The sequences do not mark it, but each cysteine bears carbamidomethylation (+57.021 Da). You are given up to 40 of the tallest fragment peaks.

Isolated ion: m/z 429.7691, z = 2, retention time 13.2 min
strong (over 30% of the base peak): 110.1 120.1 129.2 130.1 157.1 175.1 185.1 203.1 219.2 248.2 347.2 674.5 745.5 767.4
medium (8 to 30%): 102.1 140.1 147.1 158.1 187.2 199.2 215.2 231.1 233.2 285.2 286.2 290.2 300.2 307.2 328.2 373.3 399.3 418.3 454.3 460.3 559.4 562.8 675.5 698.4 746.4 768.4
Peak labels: 129.2 y1-H2O, 157.1 a2, 674.5 y6, 745.5 y7, 185.1 b2, 248.2 y2, 347.2 y3, 147.1 y1, 746.4 y7 13C, 675.5 y6 13C, 231.1 y2-NH3 or y4++, 399.3 b4, 460.3 y4, 373.3 y7++, 559.4 y5, 300.2 b3
Match: LADVIVTK, probability 0.99
Monoisotopic mass: 857.5222 Da | Error: +1.7 ppm | Share of listed intensity explained: 47% | Cleavages seen: 7 of 7 | Species: Nitrosopumilus maritimus

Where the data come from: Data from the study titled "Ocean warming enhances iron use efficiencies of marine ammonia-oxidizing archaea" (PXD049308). Species sampled: Nitrosopumilus maritimus SCM1. Protease used: trypsin. What were the spectra measured on? Orbitrap Fusion. Fragment masses are of low resolution, good to about 0.5 m/z.